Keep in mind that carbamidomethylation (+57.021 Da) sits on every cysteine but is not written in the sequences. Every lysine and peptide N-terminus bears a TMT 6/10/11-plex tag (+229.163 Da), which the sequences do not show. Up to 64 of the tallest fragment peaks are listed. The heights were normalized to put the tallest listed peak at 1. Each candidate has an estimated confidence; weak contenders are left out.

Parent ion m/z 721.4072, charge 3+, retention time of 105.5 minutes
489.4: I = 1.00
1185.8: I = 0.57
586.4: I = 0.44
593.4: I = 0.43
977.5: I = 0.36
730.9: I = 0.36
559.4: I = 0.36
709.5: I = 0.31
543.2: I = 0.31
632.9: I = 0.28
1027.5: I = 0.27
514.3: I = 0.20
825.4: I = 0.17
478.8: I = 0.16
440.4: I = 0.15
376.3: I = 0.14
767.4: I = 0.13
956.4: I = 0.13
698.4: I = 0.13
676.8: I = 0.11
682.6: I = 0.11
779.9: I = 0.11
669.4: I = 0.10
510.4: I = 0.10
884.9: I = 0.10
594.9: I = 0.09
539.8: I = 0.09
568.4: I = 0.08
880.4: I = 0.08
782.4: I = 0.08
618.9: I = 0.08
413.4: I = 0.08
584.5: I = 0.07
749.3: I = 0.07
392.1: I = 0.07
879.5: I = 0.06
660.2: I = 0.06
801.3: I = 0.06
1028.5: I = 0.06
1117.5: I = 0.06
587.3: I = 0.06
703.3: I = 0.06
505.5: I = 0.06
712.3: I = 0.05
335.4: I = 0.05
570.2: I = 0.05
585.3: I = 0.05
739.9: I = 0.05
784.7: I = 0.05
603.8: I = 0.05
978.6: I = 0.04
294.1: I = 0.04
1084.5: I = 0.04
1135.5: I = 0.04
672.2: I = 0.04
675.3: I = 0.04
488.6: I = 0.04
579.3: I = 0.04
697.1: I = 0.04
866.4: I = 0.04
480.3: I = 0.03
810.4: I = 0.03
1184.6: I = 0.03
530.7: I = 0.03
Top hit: ISLPGQMAGTPIT[Phospho]PLK
Match confidence: 99%
Bonds covered: 11 of 15
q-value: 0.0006
Protein match: Golgi reassembly-stacking protein 2 (GORASP2, Q9H8Y8)
Residues: 213-228
Protein's organism: Homo sapiens
Observed mass: 2161.200 Da
Ion assignments:
489.4: I = 1.00 <y2>
1185.8: I = 0.57 <b10>
586.4: I = 0.44 <y3>
593.4: I = 0.43 <b10^2+>
977.5: I = 0.36 <y6>
730.9: I = 0.36 <?>
559.4: I = 0.36 <y8-18^2+>
709.5: I = 0.31 <?>
543.2: I = 0.31 <b3 or b9^2+>
632.9: I = 0.28 <b11-18^2+>
1027.5: I = 0.27 <b8>
514.3: I = 0.20 <b8^2+>
825.4: I = 0.17 <b6>
478.8: I = 0.16 <b7^2+>
440.4: I = 0.15 <y6-98^2+>
376.3: I = 0.14 <y1>
767.4: I = 0.13 <y4>
956.4: I = 0.13 <b7>
698.4: I = 0.13 <b12^2+>
676.8: I = 0.11 <?>
682.6: I = 0.11 <?>
779.9: I = 0.11 <b13-18^2+>
669.4: I = 0.10 <y4-98 or y10^2+>
510.4: I = 0.10 <?>
884.9: I = 0.10 <b15-18^2+>
594.9: I = 0.09 <y9-18^2+>
539.8: I = 0.09 <y7^2+>
568.4: I = 0.08 <y8^2+ or y3-18>
880.4: I = 0.08 <y5>
782.4: I = 0.08 <y5-98>
618.9: I = 0.08 <?>
413.4: I = 0.08 <?>
584.5: I = 0.07 <?>
749.3: I = 0.07 <y4-18>
392.1: I = 0.07 <?>
879.5: I = 0.06 <y6-98>
660.2: I = 0.06 <?>
801.3: I = 0.06 <?>
1028.5: I = 0.06 <b8 iso1>
1117.5: I = 0.06 <?>
587.3: I = 0.06 <y3 iso1>
703.3: I = 0.06 <?>
505.5: I = 0.06 <?>
712.3: I = 0.05 <?>
335.4: I = 0.05 <y4-98^2+>
570.2: I = 0.05 <?>
585.3: I = 0.05 <?>
739.9: I = 0.05 <b13-98^2+>
784.7: I = 0.05 <?>
603.8: I = 0.05 <y9^2+>
978.6: I = 0.04 <y6 iso1>
294.1: I = 0.04 <?>
1084.5: I = 0.04 <b9>
1135.5: I = 0.04 <y8>
672.2: I = 0.04 <?>
675.3: I = 0.04 <?>
488.6: I = 0.04 <?>
579.3: I = 0.04 <?>
697.1: I = 0.04 <?>
866.4: I = 0.04 <?>
480.3: I = 0.03 <?>
810.4: I = 0.03 <y13^2+>
1184.6: I = 0.03 <?>
530.7: I = 0.03 <?>

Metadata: This one is from Homo sapiens. The digest was prepared with trypsin. Instrument used: Orbitrap Fusion Lumos. Fragmentation used: CID. Fragment tolerance: 0.5 m/z.